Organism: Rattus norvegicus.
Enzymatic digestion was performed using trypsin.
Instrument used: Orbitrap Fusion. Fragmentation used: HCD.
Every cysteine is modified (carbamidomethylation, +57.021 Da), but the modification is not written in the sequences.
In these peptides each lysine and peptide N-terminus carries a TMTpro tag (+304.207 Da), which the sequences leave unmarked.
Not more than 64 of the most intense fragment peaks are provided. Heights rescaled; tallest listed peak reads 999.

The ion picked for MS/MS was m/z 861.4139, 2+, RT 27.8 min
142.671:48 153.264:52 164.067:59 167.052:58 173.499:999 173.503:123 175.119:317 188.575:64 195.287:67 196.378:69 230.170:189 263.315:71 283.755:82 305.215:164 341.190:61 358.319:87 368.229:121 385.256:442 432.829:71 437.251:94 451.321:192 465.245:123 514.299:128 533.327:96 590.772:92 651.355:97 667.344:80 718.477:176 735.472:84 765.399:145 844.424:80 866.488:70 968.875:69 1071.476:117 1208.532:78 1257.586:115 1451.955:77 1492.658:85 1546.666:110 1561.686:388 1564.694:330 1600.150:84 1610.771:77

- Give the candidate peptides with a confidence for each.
  CFSEENHEPLR - high

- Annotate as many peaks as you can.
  [(175.119, "y_1"), (305.215, "cleaved tag"), (368.229, "y_3-NH3"), (385.256, "y_3"), (437.251, "a_1"), (465.245, "b_1"), (514.299, "y_4"), (651.355, "y_5"), (765.399, "y_6"), (1071.476, "b_6"), (1208.532, "b_7"), (1257.586, "y_10")]

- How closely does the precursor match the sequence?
  The error is -1.8 ppm, given a calculated m/z of 861.4155.

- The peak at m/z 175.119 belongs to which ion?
  The m/z 175.119 peak is y_1, meaning the last residue (R), charge 1+.